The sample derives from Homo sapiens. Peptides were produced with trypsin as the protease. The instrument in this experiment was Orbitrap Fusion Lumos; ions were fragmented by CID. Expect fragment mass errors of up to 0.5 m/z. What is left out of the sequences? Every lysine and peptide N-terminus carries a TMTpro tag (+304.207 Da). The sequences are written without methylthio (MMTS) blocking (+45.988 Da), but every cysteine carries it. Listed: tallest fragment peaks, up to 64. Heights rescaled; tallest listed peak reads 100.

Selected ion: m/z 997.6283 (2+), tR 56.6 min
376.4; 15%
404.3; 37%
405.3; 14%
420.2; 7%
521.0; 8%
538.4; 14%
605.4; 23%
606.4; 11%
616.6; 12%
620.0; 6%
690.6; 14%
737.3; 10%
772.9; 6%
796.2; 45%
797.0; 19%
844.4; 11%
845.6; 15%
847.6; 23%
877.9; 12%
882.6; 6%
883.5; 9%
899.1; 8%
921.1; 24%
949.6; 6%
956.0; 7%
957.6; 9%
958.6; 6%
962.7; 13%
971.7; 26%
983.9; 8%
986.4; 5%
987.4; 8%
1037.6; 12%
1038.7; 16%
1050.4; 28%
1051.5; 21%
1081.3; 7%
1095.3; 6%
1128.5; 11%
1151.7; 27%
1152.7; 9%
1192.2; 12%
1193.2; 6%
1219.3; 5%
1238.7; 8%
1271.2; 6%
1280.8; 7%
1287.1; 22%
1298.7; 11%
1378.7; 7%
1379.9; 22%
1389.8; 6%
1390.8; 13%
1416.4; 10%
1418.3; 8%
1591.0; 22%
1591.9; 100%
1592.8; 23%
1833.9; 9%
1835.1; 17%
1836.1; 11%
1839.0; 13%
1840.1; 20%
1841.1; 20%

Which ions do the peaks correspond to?
a(1) 376.4 | b(1) 404.3 | b(1) 13C 405.3 | y(3) 605.4 | y(3) 13C 606.4 | b(3) 616.6 | y(9)^2+ 796.2 | b(5) 844.4 | b(6) 957.6 | b(6) 13C 958.6 | y(4) 1037.6 | y(7) 1378.7 | b(7) 1389.8 | y(9) 1591.0

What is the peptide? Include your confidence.
VPDVEIKGPK
Chance of being right: 0.99